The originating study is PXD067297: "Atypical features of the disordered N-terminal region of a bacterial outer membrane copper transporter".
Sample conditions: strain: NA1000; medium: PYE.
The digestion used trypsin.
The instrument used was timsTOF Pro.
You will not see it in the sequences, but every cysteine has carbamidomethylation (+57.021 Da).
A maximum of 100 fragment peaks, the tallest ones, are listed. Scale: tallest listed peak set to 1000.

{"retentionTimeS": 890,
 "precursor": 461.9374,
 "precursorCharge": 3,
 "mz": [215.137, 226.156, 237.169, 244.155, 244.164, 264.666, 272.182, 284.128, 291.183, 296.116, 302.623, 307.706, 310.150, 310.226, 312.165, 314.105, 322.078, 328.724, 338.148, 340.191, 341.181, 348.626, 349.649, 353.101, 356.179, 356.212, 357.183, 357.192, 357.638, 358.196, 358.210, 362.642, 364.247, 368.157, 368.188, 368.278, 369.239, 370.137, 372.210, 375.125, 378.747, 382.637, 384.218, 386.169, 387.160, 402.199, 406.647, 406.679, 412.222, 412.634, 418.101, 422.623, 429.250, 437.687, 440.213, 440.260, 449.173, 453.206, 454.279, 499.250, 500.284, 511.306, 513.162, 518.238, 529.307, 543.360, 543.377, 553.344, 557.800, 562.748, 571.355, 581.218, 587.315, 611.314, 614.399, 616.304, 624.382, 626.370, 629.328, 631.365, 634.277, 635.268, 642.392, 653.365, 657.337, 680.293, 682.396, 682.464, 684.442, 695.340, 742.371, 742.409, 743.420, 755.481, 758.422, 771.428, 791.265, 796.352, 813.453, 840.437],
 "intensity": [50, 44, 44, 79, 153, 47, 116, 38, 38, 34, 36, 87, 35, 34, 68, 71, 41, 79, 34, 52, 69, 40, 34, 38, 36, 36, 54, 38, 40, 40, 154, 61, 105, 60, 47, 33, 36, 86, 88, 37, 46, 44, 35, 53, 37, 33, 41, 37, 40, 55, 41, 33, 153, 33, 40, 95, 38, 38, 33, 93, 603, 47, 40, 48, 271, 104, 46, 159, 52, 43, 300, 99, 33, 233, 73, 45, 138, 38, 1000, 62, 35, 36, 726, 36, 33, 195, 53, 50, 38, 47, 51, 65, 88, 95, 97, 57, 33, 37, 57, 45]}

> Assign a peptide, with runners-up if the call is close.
{"KKGGSIALEAANPK": "almost certain"}

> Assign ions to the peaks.
244.164  y2
358.210  y3
429.250  y4
500.284  y5
629.328  y6
742.409  y7
813.453  y8
571.355  b6
642.392  b7
755.481  b8
226.156  y2-H2O
341.181  y3-NH3
412.222  y4-NH3
611.314  y6-H2O
440.260  b5-H2O
553.344  b6-H2O
624.382  b7-H2O
369.239  b8-H2O 2+
543.360  a6
614.399  a7
386.169  internal EAAN

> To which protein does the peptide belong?
LexA repressor (lexA, Q9A724), residues 196 to 209.

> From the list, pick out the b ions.
b6, b7 and b8.